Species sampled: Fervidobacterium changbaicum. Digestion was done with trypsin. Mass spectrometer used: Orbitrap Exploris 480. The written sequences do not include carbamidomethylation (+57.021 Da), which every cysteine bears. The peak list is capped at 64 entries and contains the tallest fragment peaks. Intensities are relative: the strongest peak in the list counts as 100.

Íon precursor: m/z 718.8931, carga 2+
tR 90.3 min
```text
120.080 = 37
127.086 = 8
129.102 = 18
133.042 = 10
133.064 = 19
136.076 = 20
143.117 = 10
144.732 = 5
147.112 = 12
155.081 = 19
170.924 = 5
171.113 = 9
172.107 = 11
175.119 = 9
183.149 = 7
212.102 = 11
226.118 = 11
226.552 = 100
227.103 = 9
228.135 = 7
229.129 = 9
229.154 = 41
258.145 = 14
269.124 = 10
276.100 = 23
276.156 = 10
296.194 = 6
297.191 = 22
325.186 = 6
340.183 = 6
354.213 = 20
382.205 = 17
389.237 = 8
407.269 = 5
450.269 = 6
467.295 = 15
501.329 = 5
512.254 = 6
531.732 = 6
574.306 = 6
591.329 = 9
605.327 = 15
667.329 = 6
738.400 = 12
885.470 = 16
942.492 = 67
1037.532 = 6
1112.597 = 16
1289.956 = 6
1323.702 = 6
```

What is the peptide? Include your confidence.
LGGPGIGFFTTLEK (firm)

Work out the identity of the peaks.
immonium F: 120.080
y(1)-18: 129.102
a(2): 143.117
y(1): 147.112
b(2): 171.113
GGP internal: 212.102
b(3): 228.135
y(2)-18: 258.145
GGPG internal: 269.124
y(2): 276.156
a(4): 297.191
b(4): 325.186
a(5): 354.213
b(5): 382.205
y(3): 389.237
y(5)-17: 574.306
y(5): 591.329
y(11)(2+): 605.327
y(6): 738.400
y(7): 885.470
y(8): 942.492
y(10): 1112.597
y(13): 1323.702

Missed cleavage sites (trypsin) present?
No site was missed.

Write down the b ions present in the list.
b2, b3, b4 and b5.

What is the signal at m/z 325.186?
The signal at m/z 325.186 corresponds to b(4), namely the first 4 residues (LGGP), charge 1+.

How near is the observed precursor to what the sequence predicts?
Computed m/z 718.8928, giving +0.4 ppm error.